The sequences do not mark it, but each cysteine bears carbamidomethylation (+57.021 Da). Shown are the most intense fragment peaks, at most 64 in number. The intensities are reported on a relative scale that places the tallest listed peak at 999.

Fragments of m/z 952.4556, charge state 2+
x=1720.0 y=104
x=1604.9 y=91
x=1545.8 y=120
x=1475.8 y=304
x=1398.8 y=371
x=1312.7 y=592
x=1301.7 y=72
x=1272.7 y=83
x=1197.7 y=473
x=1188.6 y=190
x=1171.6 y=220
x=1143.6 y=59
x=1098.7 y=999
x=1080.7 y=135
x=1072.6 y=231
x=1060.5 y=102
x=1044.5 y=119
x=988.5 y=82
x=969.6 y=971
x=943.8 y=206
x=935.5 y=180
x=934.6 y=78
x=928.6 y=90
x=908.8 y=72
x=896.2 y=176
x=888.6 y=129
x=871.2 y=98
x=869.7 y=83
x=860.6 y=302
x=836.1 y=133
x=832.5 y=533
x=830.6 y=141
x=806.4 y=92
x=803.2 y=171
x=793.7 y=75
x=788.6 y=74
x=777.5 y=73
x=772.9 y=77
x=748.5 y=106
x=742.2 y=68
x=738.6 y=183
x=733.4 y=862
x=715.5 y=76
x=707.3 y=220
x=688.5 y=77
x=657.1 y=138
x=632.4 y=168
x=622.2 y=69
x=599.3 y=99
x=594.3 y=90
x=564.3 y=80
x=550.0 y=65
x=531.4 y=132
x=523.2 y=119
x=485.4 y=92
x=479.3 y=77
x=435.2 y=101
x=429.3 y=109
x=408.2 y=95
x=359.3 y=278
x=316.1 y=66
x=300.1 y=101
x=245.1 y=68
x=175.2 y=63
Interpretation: LADEYDVEHVTTGDALR
ID confidence: 99%
Mods: none; Formula: C81H126N22O31; Calculated mass: 1902.8959 Da; Error: +0.4 ppm; Intensity explained: 76%
Matched peaks:
1098.7,y10
969.6,y9
733.4,y7
1312.7,y12
832.5,y8
1197.7,y11
1475.8,y13
860.6,y15^2
359.3,y3
1072.6,b9
1171.6,b10
707.3,b6
943.8,parent-H2O^2
738.6,y13^2
935.5,b8
896.2,y16^2
803.2,y14^2
632.4,y6
657.1,y12^2
1080.7,y10-H2O
531.4,y5
1545.8,b14
1044.5,a9
429.3,b4
1720.0,y15
300.1,b3
599.3,y11^2
806.4,b7
485.4,y9^2
1604.9,y14
1272.7,b11
564.3,a5
715.5,y7-H2O
788.6,b7-H2O
550.0,y10^2
175.2,y1
1143.6,a10

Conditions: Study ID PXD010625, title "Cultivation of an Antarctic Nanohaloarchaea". The sample: run type: fraction series; organism: Candidatus Nanohaloarchaeum antarcticus with Halorubrum lacusprofundi (enrichment co-culture); material: cells (whole cell protein extract); extract: SDS-PAGE gel slice, in-gel trypsin digest; fraction: gel slice 175-315 kDa. Protein digestion was performed with trypsin. The instrument used was Orbitrap Fusion Lumos. MS2 resolution: low (0.5 m/z tolerance).